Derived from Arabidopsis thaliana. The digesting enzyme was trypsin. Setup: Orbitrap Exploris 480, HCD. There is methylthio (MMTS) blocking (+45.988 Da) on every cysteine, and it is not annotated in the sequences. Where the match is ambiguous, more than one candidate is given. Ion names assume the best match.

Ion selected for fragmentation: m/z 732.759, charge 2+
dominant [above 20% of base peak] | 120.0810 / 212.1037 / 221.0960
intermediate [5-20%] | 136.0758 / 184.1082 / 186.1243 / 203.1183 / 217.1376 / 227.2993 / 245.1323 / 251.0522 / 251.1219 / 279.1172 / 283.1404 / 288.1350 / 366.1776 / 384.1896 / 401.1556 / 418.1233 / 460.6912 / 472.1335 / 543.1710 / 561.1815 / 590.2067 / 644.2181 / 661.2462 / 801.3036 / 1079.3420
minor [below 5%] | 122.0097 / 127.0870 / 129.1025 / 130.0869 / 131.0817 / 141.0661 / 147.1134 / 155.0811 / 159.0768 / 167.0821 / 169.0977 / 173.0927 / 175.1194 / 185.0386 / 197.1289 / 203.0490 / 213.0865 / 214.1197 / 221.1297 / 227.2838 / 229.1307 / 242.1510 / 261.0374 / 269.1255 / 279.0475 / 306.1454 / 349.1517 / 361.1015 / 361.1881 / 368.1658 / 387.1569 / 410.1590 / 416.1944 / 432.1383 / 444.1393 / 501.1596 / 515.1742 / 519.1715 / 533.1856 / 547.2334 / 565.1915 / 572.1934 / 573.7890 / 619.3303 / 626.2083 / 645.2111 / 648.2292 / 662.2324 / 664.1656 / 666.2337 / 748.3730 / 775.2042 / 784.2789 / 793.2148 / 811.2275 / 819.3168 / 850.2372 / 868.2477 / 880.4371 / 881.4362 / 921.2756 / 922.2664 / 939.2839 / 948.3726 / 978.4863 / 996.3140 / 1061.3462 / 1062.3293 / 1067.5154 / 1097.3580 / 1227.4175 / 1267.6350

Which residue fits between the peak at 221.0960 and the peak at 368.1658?
Taking the difference yields 147.0698, in agreement with phenylalanine (F), residue mass 147.0684.

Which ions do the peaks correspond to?
imm(F) at 120.0810, y2 at 221.0960, a2 at 251.0522, b2-H2O at 261.0374, b2 at 279.0475, internal PNA at 283.1404, internal GTF-H2O at 288.1350, internal GTF at 306.1454, internal CPN at 361.1015, y3 at 368.1658, internal PNAT at 384.1896, internal CPNA at 432.1383, b4-H2O at 472.1335, a5 at 533.1856, b5-H2O at 543.1710, b5 at 561.1815, internal PNATCG at 590.2067, b6-H2O at 644.2181, b6 at 662.2324, b7-H2O at 793.2148, b7 at 811.2275, b8-H2O at 850.2372, b8 at 868.2477, b9-H2O at 921.2756, b9-NH3 at 922.2664, b9 at 939.2839, b10 at 996.3140, b11-H2O at 1079.3420, b11 at 1097.3580

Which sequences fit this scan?
* ECPNATCGAGTFMA (confidence 0.99)

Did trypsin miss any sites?
No site was missed.

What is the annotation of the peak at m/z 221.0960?
m/z: 221.0960 | Ion: y2 | Description: the last 2 residues (MA), charge 1+